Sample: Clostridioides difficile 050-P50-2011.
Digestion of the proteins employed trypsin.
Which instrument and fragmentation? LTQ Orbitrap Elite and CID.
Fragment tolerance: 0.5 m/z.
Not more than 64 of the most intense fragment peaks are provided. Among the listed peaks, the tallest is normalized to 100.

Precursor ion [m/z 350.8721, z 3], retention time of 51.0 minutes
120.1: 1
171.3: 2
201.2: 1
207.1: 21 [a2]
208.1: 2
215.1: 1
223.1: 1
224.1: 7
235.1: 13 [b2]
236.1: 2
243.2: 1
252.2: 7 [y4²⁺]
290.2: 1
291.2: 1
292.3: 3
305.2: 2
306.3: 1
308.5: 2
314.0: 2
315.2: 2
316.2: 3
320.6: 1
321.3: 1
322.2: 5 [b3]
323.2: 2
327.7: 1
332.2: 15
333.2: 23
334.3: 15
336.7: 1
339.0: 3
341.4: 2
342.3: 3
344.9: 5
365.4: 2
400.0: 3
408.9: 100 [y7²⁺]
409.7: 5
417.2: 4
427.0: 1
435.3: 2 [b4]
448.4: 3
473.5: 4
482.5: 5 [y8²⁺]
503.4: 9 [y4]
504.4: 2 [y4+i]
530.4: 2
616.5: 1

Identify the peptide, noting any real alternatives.
SFSLLPMKK (very high)

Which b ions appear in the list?
b2, b3 and b4.